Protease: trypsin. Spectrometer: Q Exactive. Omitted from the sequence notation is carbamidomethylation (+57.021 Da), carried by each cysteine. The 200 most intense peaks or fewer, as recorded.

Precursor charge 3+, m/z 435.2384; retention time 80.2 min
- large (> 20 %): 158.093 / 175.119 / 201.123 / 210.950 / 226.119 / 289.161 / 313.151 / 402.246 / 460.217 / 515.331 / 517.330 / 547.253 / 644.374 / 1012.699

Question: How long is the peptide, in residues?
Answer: Residue count: 11.

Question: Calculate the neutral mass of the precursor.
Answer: 1302.693 Da, found by subtracting 1.00728 from the m/z and multiplying the difference by 3.

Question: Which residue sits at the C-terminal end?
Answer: The residue is arginine (R).

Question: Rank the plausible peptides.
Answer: SPQYAIELINR - 0.99

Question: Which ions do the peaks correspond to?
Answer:
| m/z | ion |
|---|---|
| 402.25 | y(3) |
| 289.16 | y(2) |
| 515.33 | y(4) |
| 644.37 | y(5) |
| 226.12 | int(PQ) |
| 547.25 | b(5) |
| 158.09 | y(1)-NH3 |
| 175.12 | y(1) |
| 460.22 | int(PQYA) |
| 313.15 | b(3) |

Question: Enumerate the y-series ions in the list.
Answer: y1, y2, y3, y4 and y5.

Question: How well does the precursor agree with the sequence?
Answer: The m/z should be 435.2383 in theory, so the error is +0.1 ppm.